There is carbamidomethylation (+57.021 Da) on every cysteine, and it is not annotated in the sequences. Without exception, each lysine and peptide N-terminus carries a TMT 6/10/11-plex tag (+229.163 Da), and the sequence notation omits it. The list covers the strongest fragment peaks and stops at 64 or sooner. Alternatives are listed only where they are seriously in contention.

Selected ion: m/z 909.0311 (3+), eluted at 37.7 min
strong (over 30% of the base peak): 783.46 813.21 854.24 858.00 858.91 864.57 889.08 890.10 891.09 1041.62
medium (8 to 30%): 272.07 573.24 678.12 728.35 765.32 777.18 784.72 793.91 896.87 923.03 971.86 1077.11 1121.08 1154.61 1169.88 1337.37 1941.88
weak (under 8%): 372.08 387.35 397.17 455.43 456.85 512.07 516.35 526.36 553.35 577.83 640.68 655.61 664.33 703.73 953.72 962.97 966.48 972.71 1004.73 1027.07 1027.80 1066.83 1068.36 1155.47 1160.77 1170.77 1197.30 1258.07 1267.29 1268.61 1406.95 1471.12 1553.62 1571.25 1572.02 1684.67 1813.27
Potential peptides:
1) GS(+79.97)VS(+79.97)DCSDGTSELEEPLGEDPR 45%
2) GS(+79.97)VSDCS(+79.97)DGTSELEEPLGEDPR 35%
3) GSVS(+79.97)DCS(+79.97)DGTSELEEPLGEDPR 5%
Localization is not certain.
Observed mass: 2724.071 Da
Explained peaks (first sequence): 272.07 -> y2 +PR; 387.35 -> y3 +D; 516.35 -> y4 +E; 573.24 -> y5 +G; 783.46 -> y7 +PL; 456.85 -> y8++ +E; 1041.62 -> y9 +E; 1154.61 -> y10 +L; 577.83 -> y10++; 553.35 -> b3 +GS(+79.97)V; 1197.30 -> b8; 1684.67 -> b13; 1077.11 -> b17++; 1169.88 -> b19++ +GE; 455.43 -> b3-H3PO4; 1337.37 -> b10-H2O; 1553.62 -> b12-H2O; 777.18 -> b12-H2O++; 793.91 -> b13-H3PO4++; 923.03 -> b15-H3PO4++; 962.97 -> b15-H2O++; 1941.88 -> b16-H3PO4; 1121.08 -> b19-H3PO4++; 765.32 -> y14++ or y7-H2O; 971.86 -> b15++ or b16-H3PO4++; 1155.47 -> y10 13C

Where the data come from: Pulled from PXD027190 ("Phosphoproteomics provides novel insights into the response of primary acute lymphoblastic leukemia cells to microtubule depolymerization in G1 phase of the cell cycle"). The sample material stems from Homo sapiens. Sample conditions: strain: ALL-5 primary acute lymphoblastic leukemia cells; material: cells (G1 phase, elutriated); health: acute lymphoblastic leukemia; medium: Iscove's Modified Dulbecco's Medium with supplements; extract: phosphopeptide enriched (TiO2 and Fe-NTA). Digestion of the proteins employed trypsin. Instrument = Orbitrap Fusion Lumos. Fragment tolerance: 0.5 m/z.